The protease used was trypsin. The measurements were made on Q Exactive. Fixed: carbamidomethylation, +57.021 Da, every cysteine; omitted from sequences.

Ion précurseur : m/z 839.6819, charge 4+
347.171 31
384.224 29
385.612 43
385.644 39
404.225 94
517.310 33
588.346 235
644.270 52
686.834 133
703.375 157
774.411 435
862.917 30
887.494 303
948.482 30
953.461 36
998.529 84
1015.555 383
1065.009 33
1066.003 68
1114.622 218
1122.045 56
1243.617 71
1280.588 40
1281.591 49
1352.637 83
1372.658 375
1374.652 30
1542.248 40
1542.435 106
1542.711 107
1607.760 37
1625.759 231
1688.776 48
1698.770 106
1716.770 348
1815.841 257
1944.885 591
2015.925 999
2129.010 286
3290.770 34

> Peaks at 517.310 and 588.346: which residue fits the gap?
The interval measures 71.036 and matches alanine (A), residue mass 71.037.

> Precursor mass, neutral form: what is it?
Result 3354.698 Da; calc: (m/z − 1.00728) × 4.

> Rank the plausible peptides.
VVNAVGSHHNDIEPSCVEALLVQIADAISAAR
Estimated confidence: 0.99

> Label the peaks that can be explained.
- y4+, 404.225
- y5+, 517.310
- y6+, 588.346
- y7+, 703.375
- y8+, 774.411
- y9+, 887.494
- y10+, 1015.555
- y11+, 1114.622
- b4+, 384.224
- b12+, 1243.617
- b13+, 1372.658
- b13++, 686.834
- b16+, 1716.770
- b17+, 1815.841
- b18+, 1944.885
- b19+, 2015.925
- b20+, 2129.010
- b20++, 1065.009
- y10-NH3+, 998.529
- b16-H2O+, 1698.770
- a16+, 1688.776
- int. PSCVEA, 644.270

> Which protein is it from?
Ribonuclease Y (rny, A0A0B7GVG2, Treponema phagedenis), residues 390 to 421.